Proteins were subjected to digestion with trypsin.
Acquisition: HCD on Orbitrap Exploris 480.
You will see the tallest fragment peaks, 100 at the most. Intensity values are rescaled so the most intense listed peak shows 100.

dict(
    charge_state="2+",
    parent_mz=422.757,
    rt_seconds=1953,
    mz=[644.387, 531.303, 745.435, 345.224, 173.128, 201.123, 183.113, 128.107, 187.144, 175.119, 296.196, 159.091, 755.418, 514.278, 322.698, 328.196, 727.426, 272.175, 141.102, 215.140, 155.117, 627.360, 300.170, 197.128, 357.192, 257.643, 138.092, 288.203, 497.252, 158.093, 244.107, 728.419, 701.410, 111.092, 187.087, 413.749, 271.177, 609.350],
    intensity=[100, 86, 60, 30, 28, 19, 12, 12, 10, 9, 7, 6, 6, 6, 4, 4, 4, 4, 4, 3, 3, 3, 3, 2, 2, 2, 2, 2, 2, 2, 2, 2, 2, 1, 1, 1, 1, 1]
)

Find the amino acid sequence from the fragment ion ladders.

The precursor at m/z 422.757 with charge 2+ has a neutral mass of 843.499 Da.

y ions: C-terminus first, starting mass water plus a proton (19.018):
y1 175.119: +156.101 = R
y2 288.203: +113.084 = L/I
y3 345.224: +57.021 = G
y4 531.303: +186.079 = W
y5 644.387: +113.084 = L/I
y6 745.435: +101.048 = T
Gap from the last y ion to MH+: 99.07 = V

Peptide match VTLWGLR; calc. mass 843.497 Da. The masses do not tell L from I, so that choice is not read from the ladders.

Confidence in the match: confident
What each peak is: 158.093 [y1-NH3]; 159.091 [Imm-W]; 173.128 [a2]; 175.119 [y1]; 183.113 [b2-H2O]; 187.144 [internal-TL-CO]; 197.128 [internal-TL-H2O]; 201.123 [b2]; 215.140 [internal-TL]; 244.107 [internal-WG]; 257.643 [y4-NH3²⁺]; 271.177 [y2-NH3]; 272.175 [internal-LW-CO]; 288.203 [y2]; 296.196 [b3-H2O]; 300.170 [internal-LW]; 322.698 [y5²⁺]; 328.196 [y3-NH3]; 345.224 [y3]; 357.192 [internal-LWG]; 413.749 [precursor-H2O²⁺]; 514.278 [y4-NH3]; 531.303 [y4]; 627.360 [y5-NH3]; 644.387 [y5]; 727.426 [y6-H2O]; 745.435 [y6]